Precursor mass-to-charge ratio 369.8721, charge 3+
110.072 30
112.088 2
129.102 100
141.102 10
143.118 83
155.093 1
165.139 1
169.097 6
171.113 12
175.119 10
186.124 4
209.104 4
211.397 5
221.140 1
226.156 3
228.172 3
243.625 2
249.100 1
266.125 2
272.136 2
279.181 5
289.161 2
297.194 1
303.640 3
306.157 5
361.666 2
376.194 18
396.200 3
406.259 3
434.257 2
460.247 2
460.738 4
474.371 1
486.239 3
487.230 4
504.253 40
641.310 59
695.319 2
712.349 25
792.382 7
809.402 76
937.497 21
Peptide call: AVKPAHQSNR, 0.99
Modified residues: none
Monoisotopic mass: 1106.5945 Da
Bonds covered: 8 of 9
Source protein: Putative NAD(P)H nitroreductase YodC (yodC, P81102)
Organism: Bacillus subtilis
Observed mass: 1106.594 Da
Order taken from the database: A1-V2
Identified fragments:
immonium H: 110.072
immonium R-NH3: 112.088
b3-H2O++: 141.102
a2+: 143.118
PA internal: 169.097
b2+: 171.113
y1+: 175.119
AH internal: 209.104
KP internal: 226.156
VK internal: 228.172
y4-H2O++: 243.625
HQ internal: 266.125
y2-NH3+: 272.136
y2+: 289.161
KPA internal: 297.194
PAH internal: 306.157
y3+: 376.194
y7-H2O++: 396.200
y8-H2O++: 460.247
y8-NH3++: 460.738
y4-H2O+: 486.239
y4-NH3+: 487.230
y4+: 504.253
y5+: 641.310
y6-NH3+: 695.319
y6+: 712.349
y7-NH3+: 792.382
y7+: 809.402
y8+: 937.497

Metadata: Sampled organism(s): Bacillus subtilis subsp. subtilis str. 168. The sample: strain: 168. The proteins underwent trypsin digestion. Tandem mass spectra were obtained on Q Exactive.